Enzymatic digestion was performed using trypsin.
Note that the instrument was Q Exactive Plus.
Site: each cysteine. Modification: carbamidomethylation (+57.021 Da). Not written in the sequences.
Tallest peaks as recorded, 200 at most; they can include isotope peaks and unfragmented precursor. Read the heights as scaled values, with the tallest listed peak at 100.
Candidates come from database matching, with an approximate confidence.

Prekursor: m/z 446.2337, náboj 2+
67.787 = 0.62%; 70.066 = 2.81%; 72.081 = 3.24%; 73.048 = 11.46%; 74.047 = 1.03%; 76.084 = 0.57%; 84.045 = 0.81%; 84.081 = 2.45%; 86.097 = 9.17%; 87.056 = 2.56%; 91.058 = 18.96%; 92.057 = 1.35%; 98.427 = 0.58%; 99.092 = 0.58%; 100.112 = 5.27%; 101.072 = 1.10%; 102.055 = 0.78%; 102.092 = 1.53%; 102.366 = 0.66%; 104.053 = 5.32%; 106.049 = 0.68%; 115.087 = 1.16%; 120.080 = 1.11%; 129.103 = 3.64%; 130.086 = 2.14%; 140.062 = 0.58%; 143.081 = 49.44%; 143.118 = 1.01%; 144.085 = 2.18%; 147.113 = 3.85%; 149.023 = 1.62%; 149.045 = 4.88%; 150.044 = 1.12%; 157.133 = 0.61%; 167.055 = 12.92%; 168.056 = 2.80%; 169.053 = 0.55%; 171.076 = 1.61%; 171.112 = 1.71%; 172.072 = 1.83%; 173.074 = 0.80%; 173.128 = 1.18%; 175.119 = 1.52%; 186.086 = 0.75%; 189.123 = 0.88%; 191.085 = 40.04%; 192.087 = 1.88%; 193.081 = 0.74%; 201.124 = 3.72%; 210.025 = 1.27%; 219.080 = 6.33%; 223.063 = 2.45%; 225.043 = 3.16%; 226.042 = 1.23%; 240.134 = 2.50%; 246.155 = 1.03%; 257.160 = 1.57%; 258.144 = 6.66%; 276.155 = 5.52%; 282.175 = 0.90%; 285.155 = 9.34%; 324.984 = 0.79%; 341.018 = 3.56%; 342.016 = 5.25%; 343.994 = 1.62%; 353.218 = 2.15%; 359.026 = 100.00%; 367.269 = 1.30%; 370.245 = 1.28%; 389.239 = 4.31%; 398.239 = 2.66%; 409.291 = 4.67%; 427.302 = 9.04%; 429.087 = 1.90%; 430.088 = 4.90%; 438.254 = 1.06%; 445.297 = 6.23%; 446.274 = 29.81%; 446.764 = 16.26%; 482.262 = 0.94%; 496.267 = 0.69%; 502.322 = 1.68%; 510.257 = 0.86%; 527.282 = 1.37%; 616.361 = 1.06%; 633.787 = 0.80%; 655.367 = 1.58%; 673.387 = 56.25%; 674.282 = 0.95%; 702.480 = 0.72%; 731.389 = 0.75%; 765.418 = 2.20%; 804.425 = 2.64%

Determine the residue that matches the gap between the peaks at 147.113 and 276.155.
Observed difference: 129.042. Matching residue: glutamate (E). Residue mass: 129.043.

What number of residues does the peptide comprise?
A total of 8 residues.

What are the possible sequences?
1. SMGNLLEK (0.99)

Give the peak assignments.
84.045 -> imm(E-H2O) | 84.081 -> imm(K-NH3) | 86.097 -> imm(L/I) | 87.056 -> imm(N) | 102.055 -> imm(E) | 104.053 -> imm(M) | 129.103 -> y1-H2O | 130.086 -> y1-NH3 | 147.113 -> y1 | 191.085 -> a2 | 192.087 -> a2 isotope | 219.080 -> b2 | 258.144 -> y2-H2O | 276.155 -> y2 | 285.155 -> GNL internal | 389.239 -> y3 | 398.239 -> GNLL internal | 502.322 -> y4 | 616.361 -> y5 | 673.387 -> y6 | 804.425 -> y7

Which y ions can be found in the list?
y1, y2, y3, y4, y5, y6 and y7.

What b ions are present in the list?
b2.

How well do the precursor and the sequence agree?
Since the calculated m/z is 446.2339, the error works out to -0.3 ppm.